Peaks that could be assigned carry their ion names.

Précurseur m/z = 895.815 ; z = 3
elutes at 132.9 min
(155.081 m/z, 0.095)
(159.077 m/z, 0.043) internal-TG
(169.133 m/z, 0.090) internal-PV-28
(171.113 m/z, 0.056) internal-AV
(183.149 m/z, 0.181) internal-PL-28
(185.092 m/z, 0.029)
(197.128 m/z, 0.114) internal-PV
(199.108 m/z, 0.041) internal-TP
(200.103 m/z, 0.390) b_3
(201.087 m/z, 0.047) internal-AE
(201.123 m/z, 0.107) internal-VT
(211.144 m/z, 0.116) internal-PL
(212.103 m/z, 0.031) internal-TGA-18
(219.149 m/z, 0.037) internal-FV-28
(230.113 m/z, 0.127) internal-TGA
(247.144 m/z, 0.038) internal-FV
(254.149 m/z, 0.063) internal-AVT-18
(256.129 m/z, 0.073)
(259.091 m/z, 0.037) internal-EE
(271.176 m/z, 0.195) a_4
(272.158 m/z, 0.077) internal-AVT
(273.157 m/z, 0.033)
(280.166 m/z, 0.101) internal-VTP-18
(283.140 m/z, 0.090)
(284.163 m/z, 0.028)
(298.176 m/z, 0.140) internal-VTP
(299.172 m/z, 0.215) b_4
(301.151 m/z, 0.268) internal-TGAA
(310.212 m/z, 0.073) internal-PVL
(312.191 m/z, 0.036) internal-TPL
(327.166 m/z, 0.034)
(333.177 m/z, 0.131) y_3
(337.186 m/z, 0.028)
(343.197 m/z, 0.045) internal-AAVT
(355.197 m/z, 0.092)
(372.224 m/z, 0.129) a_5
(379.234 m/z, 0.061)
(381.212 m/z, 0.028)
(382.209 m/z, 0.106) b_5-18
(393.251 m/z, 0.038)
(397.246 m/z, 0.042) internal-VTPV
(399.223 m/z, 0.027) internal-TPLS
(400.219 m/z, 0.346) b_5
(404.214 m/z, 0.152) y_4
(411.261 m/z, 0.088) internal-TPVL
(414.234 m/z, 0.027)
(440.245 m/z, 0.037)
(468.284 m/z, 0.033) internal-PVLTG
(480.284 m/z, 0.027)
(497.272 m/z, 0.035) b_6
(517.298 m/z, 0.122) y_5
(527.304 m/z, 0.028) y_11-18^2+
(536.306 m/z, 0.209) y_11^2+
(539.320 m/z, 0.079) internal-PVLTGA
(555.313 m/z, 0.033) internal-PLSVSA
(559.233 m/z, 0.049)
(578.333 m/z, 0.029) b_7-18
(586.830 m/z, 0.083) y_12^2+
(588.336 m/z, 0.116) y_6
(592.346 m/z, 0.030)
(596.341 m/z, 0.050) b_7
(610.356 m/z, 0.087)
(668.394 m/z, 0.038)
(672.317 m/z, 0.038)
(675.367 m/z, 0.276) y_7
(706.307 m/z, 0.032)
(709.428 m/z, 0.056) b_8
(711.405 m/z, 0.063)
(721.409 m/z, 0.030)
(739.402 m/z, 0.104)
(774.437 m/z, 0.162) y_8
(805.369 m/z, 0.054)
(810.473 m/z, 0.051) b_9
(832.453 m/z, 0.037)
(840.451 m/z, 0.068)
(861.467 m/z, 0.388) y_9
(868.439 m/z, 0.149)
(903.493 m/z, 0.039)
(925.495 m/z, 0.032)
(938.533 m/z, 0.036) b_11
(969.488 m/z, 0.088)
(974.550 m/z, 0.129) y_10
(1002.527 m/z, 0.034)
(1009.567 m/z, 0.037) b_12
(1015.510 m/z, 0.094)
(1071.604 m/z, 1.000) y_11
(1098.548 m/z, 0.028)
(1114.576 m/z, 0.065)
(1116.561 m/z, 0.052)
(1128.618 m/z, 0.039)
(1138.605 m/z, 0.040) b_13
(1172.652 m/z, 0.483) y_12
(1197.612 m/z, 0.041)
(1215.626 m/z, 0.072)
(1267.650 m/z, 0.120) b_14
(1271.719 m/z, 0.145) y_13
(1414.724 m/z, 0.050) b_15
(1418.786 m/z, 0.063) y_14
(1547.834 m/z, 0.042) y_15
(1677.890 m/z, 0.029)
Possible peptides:
1. GAAVTPVLTGAAEEFVTPLSVSALAGEK	near certain, 99%
Monoisotopic mass: 2684.4273 Da
Share of listed intensity explained: 78%
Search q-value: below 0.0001
Protein's organism: Ruegeria pomeroyi
Stretches of unproven order: G1-A3, G10-A11, G26-K28

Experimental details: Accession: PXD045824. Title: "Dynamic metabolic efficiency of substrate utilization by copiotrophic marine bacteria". Species listed for the study: Alteromonas macleodii and Ruegeria pomeroyi DSS-3. Sample conditions: strain: DSS-3; material: cells; medium: acetate. The peptides come from proteins digested with trypsin. The spectra were recorded on Orbitrap Fusion.